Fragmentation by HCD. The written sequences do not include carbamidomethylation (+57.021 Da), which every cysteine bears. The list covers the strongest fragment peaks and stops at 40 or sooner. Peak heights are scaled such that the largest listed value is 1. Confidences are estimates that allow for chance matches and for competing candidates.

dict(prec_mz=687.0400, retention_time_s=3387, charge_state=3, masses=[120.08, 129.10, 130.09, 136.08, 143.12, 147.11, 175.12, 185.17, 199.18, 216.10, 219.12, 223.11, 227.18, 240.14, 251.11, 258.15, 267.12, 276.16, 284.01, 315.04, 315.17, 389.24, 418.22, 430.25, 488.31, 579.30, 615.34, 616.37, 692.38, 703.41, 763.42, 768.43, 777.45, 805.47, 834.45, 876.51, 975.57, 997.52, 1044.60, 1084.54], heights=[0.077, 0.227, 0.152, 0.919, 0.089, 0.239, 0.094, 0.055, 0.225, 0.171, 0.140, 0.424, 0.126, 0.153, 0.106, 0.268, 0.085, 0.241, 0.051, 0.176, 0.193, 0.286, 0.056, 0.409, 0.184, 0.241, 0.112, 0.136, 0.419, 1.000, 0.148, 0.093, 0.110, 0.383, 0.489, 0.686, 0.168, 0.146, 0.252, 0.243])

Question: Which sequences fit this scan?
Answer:
1. AGVDHVILAVSYMSQVLEK | 99%

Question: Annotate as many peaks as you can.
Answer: y1 = 147.11, y2 = 276.16, y3 = 389.24, y4 = 488.31, y5 = 616.37, y6 = 703.41, y7 = 834.45, y8 = 997.52, y9 = 1084.54, b6 = 579.30, b7 = 692.38, b8 = 805.47, b9 = 876.51, b10 = 975.57, y1-H2O = 129.10, y1-NH3 = 130.09, y2-H2O = 258.15, b11-H2O = 1044.60, internal IL-CO = 199.18, internal SQ = 216.10, internal SY-CO = 223.11, internal IL = 227.18, internal SY = 251.11, internal SQV = 315.17, imm. Y = 136.08

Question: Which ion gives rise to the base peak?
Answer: The signal at m/z 703.41 corresponds to y6, namely the last 6 residues (SQVLEK), charge 1+.

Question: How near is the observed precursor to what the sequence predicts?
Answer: Error +7.9 ppm vs. calculated m/z 687.0346.

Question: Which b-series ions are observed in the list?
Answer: b6, b7, b8, b9 and b10.